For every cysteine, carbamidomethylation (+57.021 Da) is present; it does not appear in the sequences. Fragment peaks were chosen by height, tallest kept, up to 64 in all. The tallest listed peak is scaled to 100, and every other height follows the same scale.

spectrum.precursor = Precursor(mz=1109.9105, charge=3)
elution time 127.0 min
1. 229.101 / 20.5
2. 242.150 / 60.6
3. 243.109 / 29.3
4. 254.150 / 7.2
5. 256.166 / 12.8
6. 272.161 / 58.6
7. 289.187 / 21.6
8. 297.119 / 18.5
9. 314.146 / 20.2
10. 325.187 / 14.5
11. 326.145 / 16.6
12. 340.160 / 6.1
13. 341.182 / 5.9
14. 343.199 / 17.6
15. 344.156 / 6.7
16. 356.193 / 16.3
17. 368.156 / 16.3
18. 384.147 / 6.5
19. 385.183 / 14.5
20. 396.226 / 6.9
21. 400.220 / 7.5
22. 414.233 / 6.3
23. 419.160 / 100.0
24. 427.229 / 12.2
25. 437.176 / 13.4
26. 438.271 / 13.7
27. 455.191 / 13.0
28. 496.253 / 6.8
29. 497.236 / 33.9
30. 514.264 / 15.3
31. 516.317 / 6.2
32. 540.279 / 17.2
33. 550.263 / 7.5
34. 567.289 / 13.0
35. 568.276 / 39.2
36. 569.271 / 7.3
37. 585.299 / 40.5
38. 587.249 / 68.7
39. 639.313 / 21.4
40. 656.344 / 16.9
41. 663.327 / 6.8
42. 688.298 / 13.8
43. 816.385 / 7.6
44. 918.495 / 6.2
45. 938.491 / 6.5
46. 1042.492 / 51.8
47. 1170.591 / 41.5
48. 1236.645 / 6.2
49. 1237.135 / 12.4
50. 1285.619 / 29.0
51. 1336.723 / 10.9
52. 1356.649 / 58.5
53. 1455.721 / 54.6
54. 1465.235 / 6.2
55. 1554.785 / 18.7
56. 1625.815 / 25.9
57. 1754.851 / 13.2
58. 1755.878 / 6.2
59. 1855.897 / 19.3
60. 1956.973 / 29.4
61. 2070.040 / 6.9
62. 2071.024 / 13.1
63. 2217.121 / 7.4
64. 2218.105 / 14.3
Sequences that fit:
1. SALQNAASIAALFLTTEAVVADKPEKTPAPMGD (0.99)
Molecular formula: C146H239N37O49S; Monoisotopic mass: 3326.7068 Da; Explained intensity: 80%; Observed mass: 3326.710 Da; Termini: one end was not made by the enzyme; Residues the ladder does not order: S1-L3, S8-I9, A10-L12, P24-E25, P28-A29, P30-D33
Ions assigned: 419.160 is y4 | 587.249 is y6 | 242.150 is int. LQ | 272.161 is b3 | 1356.649 is y13 | 1455.721 is y14 | 1042.492 is y10 | 1170.591 is y11 | 585.299 is b6 | 568.276 is b6-NH3 | 497.236 is b5-NH3 | 1956.973 is y19 | 243.109 is int. QN | 1285.619 is y12 | 1625.815 is y16 | 639.313 is b7-NH3 | 229.101 is int. PM | 314.146 is int. QNA | 1855.897 is y18 | 1554.785 is y15 | 343.199 is int. AASI | 656.344 is b7 | 356.193 is int. LQN | 514.264 is b5 | 385.183 is int. QNAA | 688.298 is y7 | 1754.851 is y17 | 567.289 is b6-H2O | 256.166 is int. IAA | 427.229 is int. ALQN | 1336.723 is y26 2+ | 816.385 is y8 | 400.220 is b4 | 2217.121 is y21 | 254.150 is b3-H2O | 2070.040 is y20 | 496.253 is b5-H2O | 344.156 is int. NAAS | 414.233 is int. VADK | 1236.645 is y24 2+ | 341.182 is int. DKP

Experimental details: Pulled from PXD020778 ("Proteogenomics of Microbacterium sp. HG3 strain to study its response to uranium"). organism=Microbacterium sp. Sample conditions: strain: HG3. The proteins were cleaved with trypsin. Spectrometer: Q Exactive HF.